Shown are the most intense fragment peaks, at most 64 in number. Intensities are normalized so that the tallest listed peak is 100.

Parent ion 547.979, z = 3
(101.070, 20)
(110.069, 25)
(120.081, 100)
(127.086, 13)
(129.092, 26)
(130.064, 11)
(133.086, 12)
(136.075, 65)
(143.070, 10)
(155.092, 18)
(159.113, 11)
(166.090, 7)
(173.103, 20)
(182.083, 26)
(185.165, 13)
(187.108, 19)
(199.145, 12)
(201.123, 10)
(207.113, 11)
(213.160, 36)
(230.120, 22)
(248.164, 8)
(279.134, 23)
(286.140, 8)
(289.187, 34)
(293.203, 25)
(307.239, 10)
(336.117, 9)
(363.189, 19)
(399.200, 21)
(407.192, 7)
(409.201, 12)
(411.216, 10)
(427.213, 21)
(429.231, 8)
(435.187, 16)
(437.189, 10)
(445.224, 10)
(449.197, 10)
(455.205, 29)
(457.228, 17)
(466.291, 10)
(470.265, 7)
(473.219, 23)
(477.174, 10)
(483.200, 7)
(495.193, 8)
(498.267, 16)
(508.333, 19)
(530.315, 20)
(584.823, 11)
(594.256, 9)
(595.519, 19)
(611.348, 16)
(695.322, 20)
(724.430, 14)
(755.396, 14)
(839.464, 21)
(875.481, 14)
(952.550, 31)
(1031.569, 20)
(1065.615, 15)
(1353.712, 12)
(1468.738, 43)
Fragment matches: {"101.07": "imm. Q", "110.07": "imm. H", "120.08": "imm. F", "207.11": "a(2)", "399.20": "y(3)", "498.27": "y(4)", "611.35": "y(5)", "724.43": "y(6)", "839.46": "y(7)", "952.55": "y(8)", "1031.57": "b(9)", "1065.62": "y(9)"}
Assignment: FSTQLLLDILVHDK (possible) / FSTQLLLDLLVHDK (possible)

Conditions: Peptides were generated by digestion with trypsin.